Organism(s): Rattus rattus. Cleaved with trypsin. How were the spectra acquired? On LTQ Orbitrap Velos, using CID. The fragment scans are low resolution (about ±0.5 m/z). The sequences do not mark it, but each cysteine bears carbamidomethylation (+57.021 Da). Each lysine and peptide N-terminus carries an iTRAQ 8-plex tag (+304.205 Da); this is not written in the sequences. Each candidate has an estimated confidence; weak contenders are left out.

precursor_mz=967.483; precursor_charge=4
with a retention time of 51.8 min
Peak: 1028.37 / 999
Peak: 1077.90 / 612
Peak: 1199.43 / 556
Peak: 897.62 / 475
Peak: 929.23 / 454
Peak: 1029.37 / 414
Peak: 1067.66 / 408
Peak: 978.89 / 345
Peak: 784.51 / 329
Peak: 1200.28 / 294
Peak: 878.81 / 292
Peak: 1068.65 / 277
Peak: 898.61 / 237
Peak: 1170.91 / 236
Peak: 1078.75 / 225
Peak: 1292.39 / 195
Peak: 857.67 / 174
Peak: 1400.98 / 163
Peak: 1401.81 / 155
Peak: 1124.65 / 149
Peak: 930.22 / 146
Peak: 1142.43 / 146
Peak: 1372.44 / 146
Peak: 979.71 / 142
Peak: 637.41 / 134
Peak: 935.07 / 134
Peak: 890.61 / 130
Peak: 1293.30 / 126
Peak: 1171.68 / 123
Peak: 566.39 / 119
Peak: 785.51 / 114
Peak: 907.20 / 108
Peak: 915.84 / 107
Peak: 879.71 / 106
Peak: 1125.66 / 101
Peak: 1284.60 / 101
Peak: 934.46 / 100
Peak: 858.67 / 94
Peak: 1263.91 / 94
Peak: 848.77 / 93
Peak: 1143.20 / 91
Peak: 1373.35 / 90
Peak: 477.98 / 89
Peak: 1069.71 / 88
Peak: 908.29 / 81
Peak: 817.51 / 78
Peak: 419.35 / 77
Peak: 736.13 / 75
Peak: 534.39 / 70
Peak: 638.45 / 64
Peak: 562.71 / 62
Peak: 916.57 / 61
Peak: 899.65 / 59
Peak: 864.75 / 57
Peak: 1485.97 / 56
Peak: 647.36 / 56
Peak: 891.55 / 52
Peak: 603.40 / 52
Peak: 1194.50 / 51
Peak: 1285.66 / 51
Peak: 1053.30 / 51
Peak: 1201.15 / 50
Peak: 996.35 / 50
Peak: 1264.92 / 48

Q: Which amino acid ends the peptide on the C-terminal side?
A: Arginine (R)

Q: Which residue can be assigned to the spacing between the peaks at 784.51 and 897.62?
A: The peaks are 113.11 apart, matching leucine or isoleucine (L/I) with residue mass 113.08.

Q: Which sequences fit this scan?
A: NFAM[Oxidation]IGLGCGEGGEVVVTDM[Oxidation]DTIEKSNLNR, 98%

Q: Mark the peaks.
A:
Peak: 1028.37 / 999 [y15++]
Peak: 1077.90 / 612 [y16++ or y27+++]
Peak: 1199.43 / 556 [y19++]
Peak: 897.62 / 475 [b5]
Peak: 929.23 / 454 [y13++]
Peak: 1029.37 / 414 [unknown]
Peak: 1067.66 / 408 [b7]
Peak: 978.89 / 345 [y14++]
Peak: 784.51 / 329 [b4]
Peak: 1200.28 / 294 [unknown]
Peak: 878.81 / 292 [y12++]
Peak: 1068.65 / 277 [b7 isotope]
Peak: 898.61 / 237 [b5 isotope]
Peak: 1170.91 / 236 [y18++]
Peak: 1078.75 / 225 [unknown]
Peak: 1292.39 / 195 [y21++]
Peak: 857.67 / 174 [b14++]
Peak: 1400.98 / 163 [y23++]
Peak: 1401.81 / 155 [unknown]
Peak: 1124.65 / 149 [b8]
Peak: 930.22 / 146 [unknown]
Peak: 1142.43 / 146 [y17++]
Peak: 1372.44 / 146 [y22++]
Peak: 979.71 / 142 [unknown]
Peak: 637.41 / 134 [b3]
Peak: 935.07 / 134 [unknown]
Peak: 890.61 / 130 [unknown]
Peak: 1293.30 / 126 [unknown]
Peak: 1171.68 / 123 [unknown]
Peak: 566.39 / 119 [b2]
Peak: 785.51 / 114 [b4 isotope]
Peak: 907.20 / 108 [b15++]
Peak: 915.84 / 107 [unknown]
Peak: 879.71 / 106 [unknown]
Peak: 1125.66 / 101 [b8 isotope]
Peak: 1284.60 / 101 [b9]
Peak: 934.46 / 100 [y23+++]
Peak: 858.67 / 94 [unknown]
Peak: 1263.91 / 94 [y20++]
Peak: 848.77 / 93 [unknown]
Peak: 1143.20 / 91 [unknown]
Peak: 1373.35 / 90 [unknown]
Peak: 477.98 / 89 [b6++]
Peak: 1069.71 / 88 [unknown]
Peak: 908.29 / 81 [unknown]
Peak: 817.51 / 78 [unknown]
Peak: 419.35 / 77 [b1]
Peak: 736.13 / 75 [unknown]
Peak: 534.39 / 70 [b7++]
Peak: 638.45 / 64 [b3 isotope]
Peak: 562.71 / 62 [unknown]
Peak: 916.57 / 61 [unknown]
Peak: 899.65 / 59 [unknown]
Peak: 864.75 / 57 [unknown]
Peak: 1485.97 / 56 [y25++]
Peak: 647.36 / 56 [unknown]
Peak: 891.55 / 52 [unknown]
Peak: 603.40 / 52 [y5]
Peak: 1194.50 / 51 [unknown]
Peak: 1285.66 / 51 [b9 isotope]
Peak: 1053.30 / 51 [unknown]
Peak: 1201.15 / 50 [unknown]
Peak: 996.35 / 50 [unknown]
Peak: 1264.92 / 48 [unknown]

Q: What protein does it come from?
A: Ubiquitin-like modifier-activating enzyme 1 (Uba1, Q5U300, Rattus norvegicus), residues 486 to 515.